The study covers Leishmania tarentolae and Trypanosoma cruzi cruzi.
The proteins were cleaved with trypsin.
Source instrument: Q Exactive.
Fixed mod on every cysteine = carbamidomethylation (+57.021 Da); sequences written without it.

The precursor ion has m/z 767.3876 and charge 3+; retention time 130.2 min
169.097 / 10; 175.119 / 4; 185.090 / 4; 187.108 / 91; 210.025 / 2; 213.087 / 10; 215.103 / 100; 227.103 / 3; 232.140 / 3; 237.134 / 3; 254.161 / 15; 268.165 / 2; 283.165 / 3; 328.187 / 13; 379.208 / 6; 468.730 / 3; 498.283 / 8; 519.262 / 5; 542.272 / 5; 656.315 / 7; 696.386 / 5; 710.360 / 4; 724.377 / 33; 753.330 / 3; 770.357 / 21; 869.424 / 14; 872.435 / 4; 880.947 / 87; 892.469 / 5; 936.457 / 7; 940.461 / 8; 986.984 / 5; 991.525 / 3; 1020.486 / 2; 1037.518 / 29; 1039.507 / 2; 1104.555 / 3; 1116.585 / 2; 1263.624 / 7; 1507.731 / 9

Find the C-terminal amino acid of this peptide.
Arginine, symbol R.

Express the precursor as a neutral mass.
Result 2299.141 Da; calc: (m/z − 1.00728) × 3.

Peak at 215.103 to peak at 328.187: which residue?
It works out to 113.084, which fits leucine or isoleucine (L/I) (residue mass 113.084).

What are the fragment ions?
y1 (175.119), y2 (232.140), y3 (379.208), y4 (542.272), y5 (656.315), y6 (770.357), y7 (869.424), y8 (940.461), y9 (1037.518), y9++ (519.262), y13 (1507.731), y15++ (880.947), y17++ (986.984), b2 (215.103), b3 (328.187), y6-NH3 (753.330), y9-NH3 (1020.486), y15-NH3++ (872.435), b10-H2O (1116.585), a2 (187.108), internal PA (169.097), internal PD-CO (185.090), internal PD (213.087), internal PE (227.103), internal PR (254.161), internal PAV (268.165), internal PRPF (498.283), internal PDPRPF (710.360), internal PRPFPE (724.377)

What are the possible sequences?
DVIPDPRPFPEPAVNNYFGR
Estimated probability: 0.99
Other candidates: nothing close

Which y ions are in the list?
y1, y2, y3, y4, y5, y6, y7, y8, y9, y13, y15 and y17.

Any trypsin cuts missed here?
Missed cleavages: none.

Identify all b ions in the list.
b2 and b3.